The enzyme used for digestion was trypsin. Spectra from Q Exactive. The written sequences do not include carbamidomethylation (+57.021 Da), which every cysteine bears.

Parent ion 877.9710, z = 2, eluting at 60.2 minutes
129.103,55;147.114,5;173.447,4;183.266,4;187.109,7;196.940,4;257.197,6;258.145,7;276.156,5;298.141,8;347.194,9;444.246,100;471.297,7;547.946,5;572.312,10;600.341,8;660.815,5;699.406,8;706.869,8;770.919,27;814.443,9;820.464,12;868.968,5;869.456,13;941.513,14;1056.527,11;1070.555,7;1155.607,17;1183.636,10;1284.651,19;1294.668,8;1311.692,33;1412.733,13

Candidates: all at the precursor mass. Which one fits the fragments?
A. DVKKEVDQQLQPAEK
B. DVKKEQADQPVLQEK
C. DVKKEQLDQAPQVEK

A.

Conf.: 99%
Fragment ions:
* 129.103 = y1-H2O
* 147.114 = y1
* 187.109 = a2
* 257.197 = int. KK
* 258.145 = y2-H2O
* 276.156 = y2
* 298.141 = int. PAE
* 347.194 = y3
* 444.246 = y4
* 471.297 = b4
* 572.312 = y5
* 600.341 = b5
* 699.406 = b6
* 706.869 = y12²⁺
* 770.919 = y13²⁺
* 814.443 = b7
* 820.464 = y14²⁺
* 868.968 = precursor-H2O²⁺
* 869.456 = precursor-NH3²⁺
* 941.513 = y8
* 1056.527 = y9
* 1070.555 = b9
* 1155.607 = y10
* 1183.636 = b10
* 1284.651 = y11
* 1294.668 = b11-NH3
* 1311.692 = b11
* 1412.733 = y12